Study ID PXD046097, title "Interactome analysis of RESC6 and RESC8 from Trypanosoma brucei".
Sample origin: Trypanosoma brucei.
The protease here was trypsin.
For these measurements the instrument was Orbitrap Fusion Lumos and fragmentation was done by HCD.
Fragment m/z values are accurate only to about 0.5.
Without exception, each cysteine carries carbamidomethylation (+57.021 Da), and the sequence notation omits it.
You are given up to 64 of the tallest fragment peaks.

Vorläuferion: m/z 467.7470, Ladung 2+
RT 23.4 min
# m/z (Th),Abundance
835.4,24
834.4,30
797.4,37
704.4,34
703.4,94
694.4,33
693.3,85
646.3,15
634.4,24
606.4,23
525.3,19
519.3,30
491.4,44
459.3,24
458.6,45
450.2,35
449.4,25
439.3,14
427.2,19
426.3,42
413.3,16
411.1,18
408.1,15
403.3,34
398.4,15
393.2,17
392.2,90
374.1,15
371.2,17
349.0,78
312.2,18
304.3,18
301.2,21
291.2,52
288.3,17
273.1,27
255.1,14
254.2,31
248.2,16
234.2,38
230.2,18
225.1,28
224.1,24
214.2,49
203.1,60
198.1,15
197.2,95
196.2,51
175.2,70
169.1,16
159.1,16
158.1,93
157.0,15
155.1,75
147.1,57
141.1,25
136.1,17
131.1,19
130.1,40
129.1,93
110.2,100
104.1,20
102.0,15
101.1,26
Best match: QLSDVTGSK (almost certain, 99%)
Theoretical neutral mass: 933.4767 Da | Mass error: +2.9 ppm | Matched intensity: 35% | Cleavages seen: 7 of 8 | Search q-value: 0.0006 | From protein: IF rod domain-containing protein (Tb11.52.0008, Q382P4) | Observed mass: 933.479 Da
Interpreted peaks:
y1 147.1
y2 234.2
y3 291.2
y4 392.2
y5 491.4
y6 606.4
y7 693.3
y1-H2O 129.1
b2-H2O 224.1
b2-NH3 225.1
b3-NH3 312.2
b4-H2O 426.3
b5-H2O 525.3
a1 101.1
a2 214.2
a3 301.2
precursor-H2O 2+ 458.6
y4 13C 393.2
y7 13C 694.4